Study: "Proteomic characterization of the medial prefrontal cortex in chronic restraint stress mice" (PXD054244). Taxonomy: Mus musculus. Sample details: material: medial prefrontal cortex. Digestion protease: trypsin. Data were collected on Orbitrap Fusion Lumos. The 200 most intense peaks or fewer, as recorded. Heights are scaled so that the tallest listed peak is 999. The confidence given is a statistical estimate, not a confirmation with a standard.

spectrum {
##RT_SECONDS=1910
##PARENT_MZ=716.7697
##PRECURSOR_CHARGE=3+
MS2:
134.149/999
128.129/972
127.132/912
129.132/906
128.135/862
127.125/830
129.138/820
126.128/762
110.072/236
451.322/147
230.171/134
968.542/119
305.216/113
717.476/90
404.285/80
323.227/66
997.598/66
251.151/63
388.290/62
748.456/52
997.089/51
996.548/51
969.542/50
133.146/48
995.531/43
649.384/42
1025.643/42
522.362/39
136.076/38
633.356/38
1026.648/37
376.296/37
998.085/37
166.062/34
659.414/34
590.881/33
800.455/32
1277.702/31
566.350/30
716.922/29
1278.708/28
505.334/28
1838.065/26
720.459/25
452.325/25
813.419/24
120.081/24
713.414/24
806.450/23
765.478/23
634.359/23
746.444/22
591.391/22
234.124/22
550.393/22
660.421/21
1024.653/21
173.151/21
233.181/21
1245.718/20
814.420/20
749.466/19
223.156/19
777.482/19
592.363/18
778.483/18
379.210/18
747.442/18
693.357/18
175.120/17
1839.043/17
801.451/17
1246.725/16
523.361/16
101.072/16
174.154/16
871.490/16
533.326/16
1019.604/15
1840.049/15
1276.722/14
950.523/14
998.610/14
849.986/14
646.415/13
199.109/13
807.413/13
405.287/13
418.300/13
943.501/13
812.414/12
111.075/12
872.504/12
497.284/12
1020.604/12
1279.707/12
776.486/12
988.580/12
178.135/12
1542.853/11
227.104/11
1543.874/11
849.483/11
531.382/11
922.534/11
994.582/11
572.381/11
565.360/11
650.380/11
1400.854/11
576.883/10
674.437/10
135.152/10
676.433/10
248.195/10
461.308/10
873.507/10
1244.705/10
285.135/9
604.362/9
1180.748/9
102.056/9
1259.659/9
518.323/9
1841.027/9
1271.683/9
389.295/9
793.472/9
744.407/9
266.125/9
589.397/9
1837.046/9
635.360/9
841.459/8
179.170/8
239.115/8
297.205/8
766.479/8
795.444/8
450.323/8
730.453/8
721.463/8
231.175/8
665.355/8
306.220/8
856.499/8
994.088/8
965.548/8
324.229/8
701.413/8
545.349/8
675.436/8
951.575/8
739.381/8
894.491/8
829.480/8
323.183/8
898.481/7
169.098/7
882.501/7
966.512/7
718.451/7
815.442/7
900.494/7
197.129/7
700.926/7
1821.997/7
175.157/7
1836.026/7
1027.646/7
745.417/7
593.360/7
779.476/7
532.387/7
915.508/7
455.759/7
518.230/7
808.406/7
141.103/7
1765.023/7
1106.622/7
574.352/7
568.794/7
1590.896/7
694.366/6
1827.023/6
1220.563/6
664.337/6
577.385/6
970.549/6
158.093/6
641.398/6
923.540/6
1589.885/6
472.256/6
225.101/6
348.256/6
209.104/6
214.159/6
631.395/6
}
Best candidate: [TMTpro]-VTSGVK[TMTpro]PASFDK[TMTpro]
Probability: 99%
Formula: C79[13C]21H165N17[15N]6O27 | Monoisotopic mass: 2147.2772 Da | Intensity explained: 75% | Cleavages seen: 11 of 11 | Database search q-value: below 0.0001 | Taxon: Mus musculus | Precursor neutral mass: 2147.287 Da | Residues the ladder does not order: none
Peak labels:
120.081: immonium F
126.128: reporter
127.125: reporter
127.132: reporter
128.129: reporter
128.135: reporter
129.132: reporter
129.138: reporter
133.146: reporter
134.149: reporter
135.152: reporter
305.216: intact tag
306.220: intact tag 13C
376.296: a1
404.285: b1
405.287: b1 13C
451.322: y1
452.325: y1 13C
505.334: b2
518.230: int PASFD
566.350: y2
574.352: b3-H2O
590.881: b6^2
592.363: b3
649.384: b4
676.433: int SGVK[TMTpro]
700.926: y7^2
713.414: y3
718.451: b9^2
720.459: a5
721.463: a5 13C
730.453: b5-H2O
748.456: b5
749.466: b5 13C
800.455: y4
801.451: y4 13C
849.483: b11^2
849.986: b11^2 13C
871.490: y5
950.523: y6-H2O
968.542: y6
969.542: y6 13C
970.549: y6 13C2
1180.748: b6
1400.854: y7